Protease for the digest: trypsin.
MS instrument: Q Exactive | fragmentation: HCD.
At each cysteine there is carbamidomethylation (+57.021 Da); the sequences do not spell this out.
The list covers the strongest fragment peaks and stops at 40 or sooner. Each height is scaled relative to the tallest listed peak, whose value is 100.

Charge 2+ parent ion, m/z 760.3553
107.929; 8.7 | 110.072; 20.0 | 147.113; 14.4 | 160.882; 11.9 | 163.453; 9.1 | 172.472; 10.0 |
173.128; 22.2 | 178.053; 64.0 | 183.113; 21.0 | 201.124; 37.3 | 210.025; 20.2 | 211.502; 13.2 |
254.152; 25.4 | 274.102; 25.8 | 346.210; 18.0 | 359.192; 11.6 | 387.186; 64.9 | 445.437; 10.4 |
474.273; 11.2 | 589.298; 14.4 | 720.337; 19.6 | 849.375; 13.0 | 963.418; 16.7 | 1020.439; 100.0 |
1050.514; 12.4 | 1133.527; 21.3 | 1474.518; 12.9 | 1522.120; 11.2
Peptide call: LSADIGNEMDQAQK
Conf.: almost certain
Calculated monoisotopic mass: 1518.6984 Da
Share of listed intensity explained: 68%
Bonds covered: 10 of 13
Precursor neutral mass: 1518.696 Da
Order not shown by the fragments: L1-S2, A3-D4, A12-Q13
Peak identities: y(1) (147.113), a(2) (173.128), b(2)-18 (183.113), b(2) (201.124), b(3)-18 (254.152), int SAD (274.102), y(3) (346.210), a(4) (359.192), b(4) (387.186), y(4) (474.273), y(5) (589.298), y(6) (720.337), y(7) (849.375), y(8) (963.418), y(9) (1020.439), y(10) (1133.527)